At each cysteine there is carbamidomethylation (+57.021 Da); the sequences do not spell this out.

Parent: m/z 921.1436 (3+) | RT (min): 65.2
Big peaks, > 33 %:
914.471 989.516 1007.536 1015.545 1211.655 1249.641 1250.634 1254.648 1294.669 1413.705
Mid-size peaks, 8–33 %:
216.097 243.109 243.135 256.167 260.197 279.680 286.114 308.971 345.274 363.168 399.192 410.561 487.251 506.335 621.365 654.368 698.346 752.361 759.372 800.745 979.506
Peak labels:
  216.10 QS internal
  243.11 NQ internal
  243.14 EI internal
  260.20 y2
  286.11 b3
  506.34 y4
  621.37 y5
  654.37 b6
  698.35 b13-18(2+)
  914.47 b8
  989.52 y9-18
  1007.54 y9
  1015.55 b9
  1211.66 b11
  1249.64 y11
  1250.63 y11 isotope
  1413.71 b13
Hits:
  GNNVIRPYTPVSDVNQSGEIDFVIK	0.90
Modifications: none
Chemical formula: C122H193N33O40
Calculated mass: 2760.4083 Da
Error: +0.3 ppm
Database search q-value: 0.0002
Protein match: NADH-cytochrome b5 reductase 2 (MCR1, Q59M70)
Location: 99-123
Neutral mass: 2760.409 Da
Stretches of unproven order: G1-N3, V4-R6, P7-Y8, P10-V11, S12-D13, N15-Q16, S17-I20, F22-V23, I24-K25

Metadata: The specimen is from Candida albicans. Conditions of this sample: strain: T0; genotype: wild type; material: cells; medium: YPD; time: exponential phase (OD 1.0-1.5). For digestion, trypsin was used. MS used: Q Exactive.